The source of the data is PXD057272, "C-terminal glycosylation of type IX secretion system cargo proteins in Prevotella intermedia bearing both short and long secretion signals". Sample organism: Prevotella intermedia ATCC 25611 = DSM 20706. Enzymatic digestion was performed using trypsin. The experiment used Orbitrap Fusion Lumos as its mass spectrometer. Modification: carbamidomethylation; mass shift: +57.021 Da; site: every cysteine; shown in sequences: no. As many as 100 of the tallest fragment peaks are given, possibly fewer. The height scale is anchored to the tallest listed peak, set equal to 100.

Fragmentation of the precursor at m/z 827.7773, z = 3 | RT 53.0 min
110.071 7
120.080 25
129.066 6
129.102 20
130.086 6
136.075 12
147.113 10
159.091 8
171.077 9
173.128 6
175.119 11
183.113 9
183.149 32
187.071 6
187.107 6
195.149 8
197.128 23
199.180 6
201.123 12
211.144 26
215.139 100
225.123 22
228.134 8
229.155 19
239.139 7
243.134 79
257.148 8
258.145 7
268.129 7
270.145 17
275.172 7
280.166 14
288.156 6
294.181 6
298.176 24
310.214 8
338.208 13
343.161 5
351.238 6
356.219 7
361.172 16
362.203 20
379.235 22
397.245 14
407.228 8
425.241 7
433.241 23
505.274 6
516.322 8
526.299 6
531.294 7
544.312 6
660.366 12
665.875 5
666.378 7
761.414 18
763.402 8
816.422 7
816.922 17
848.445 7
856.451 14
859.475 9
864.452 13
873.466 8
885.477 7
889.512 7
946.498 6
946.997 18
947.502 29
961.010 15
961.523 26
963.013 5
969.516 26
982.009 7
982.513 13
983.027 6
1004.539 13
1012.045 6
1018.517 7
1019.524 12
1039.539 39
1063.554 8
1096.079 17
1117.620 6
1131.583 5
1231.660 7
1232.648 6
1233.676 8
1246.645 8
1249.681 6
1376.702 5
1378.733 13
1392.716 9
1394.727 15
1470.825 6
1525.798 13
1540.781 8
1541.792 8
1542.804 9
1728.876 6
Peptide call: ELISTP[Oxidation]ISVFFNIDKTNIASQK (confidence 0.65)
Neutral mass: 2480.310 Da
Annotation: 215.14: a2 | 243.13: b2 | 969.52: y17++ | 120.08: imm(F) | 433.24: y4 | 225.12: b2-H2O | 362.20: y3 | 129.10: y1-H2O | 761.41: y7 | 961.01: y17-NH3++ | 856.45: y15++ | 1378.73: y12 | 1004.54: y9 | 338.21: b3-H2O | 1525.80: y13 | 660.37: y6 | 147.11: y1 | 763.40: y13++ | 1063.55: y19++ | 356.22: b3 | 1231.66: y11 | 425.24: b4-H2O | 258.15: y2-NH3 | 889.51: y8 | 275.17: y2 | 1117.62: y10 | 1232.65: b11-H2O | 130.09: y1-NH3 | 343.16: int NID